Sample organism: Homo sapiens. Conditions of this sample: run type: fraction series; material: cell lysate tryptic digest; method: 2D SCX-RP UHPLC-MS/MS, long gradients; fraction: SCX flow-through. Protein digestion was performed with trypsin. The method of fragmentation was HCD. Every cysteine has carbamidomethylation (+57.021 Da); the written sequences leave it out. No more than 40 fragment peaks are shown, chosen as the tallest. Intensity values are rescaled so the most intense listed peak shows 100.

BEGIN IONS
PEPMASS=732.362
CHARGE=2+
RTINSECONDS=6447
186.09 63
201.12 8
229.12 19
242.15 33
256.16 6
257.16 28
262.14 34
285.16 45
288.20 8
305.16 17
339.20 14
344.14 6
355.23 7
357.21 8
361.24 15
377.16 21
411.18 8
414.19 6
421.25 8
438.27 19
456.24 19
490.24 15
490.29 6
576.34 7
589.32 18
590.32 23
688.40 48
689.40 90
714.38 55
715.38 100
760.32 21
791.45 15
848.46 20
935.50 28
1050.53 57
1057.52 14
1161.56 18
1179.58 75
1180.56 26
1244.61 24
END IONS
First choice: [+43.0058]-AAVEDSGTTVETIK (confidence 0.99)
PTMs: carbamylation on the N-terminus
Chemical formula: C60H102N16O26
Calculated mass: 1462.7151 Da
Species: Homo sapiens
Observed mass: 1462.709 Da
Stretches of unproven order: A1-A2, T8-V10, T12-K14
Fragment matches:
m/z 361.24: y3
m/z 490.29: y4
m/z 791.45: y7
m/z 848.46: y8
m/z 935.50: y9
m/z 1050.53: y10
m/z 1179.58: y11
m/z 186.09: b2
m/z 285.16: b3
m/z 414.19: b4
m/z 1161.56: y11-H2O
m/z 257.16: a3
m/z 344.14: internal-VED